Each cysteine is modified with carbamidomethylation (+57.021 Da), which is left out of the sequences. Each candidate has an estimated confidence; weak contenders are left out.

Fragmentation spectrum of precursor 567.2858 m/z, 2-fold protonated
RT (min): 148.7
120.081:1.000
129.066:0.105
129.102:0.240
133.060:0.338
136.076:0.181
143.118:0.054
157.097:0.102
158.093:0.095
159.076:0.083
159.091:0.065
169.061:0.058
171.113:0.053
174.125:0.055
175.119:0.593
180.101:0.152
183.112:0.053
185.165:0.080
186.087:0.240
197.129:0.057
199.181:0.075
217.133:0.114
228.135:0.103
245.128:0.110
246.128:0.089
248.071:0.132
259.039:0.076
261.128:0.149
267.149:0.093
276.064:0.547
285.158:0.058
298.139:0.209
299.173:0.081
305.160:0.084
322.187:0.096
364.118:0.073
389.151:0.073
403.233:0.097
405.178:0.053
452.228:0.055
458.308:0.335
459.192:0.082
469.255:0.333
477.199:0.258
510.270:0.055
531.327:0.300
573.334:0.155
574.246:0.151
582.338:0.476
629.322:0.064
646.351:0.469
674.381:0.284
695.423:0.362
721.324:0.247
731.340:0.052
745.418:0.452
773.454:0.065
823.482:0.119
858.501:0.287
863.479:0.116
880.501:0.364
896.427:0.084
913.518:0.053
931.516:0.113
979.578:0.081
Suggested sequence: DCLVDKLDR, probability 0.99
Mods: only the fixed ones
Calculated monoisotopic mass: 1132.5547 Da
Bonds covered: 6 of 8
Protein match: Ribosome hibernation promoting factor (rpoX, Q1LRN8)
Species: Cupriavidus metallidurans
Termini: one end was not made by the enzyme
Order taken from the database: D1-C2, L7-D8
Annotation: 158.093 is y1-NH3, 175.119 is y1, 248.071 is a2, 276.064 is b2, 389.151 is b3, 403.233 is y3, 531.327 is y4, 629.322 is y5-NH3, 646.351 is y5, 731.340 is b6, 745.418 is y6, 858.501 is y7

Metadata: The sample was taken from Cupriavidus metallidurans CH34. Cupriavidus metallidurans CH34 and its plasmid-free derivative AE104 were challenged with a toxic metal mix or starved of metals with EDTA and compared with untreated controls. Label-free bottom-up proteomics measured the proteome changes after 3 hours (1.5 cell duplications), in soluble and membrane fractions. Sample details: medium: Tris-buffered mineral salt medium with sodium gluconate. Digestion protease: trypsin. Setup: Orbitrap Exploris 480, HCD.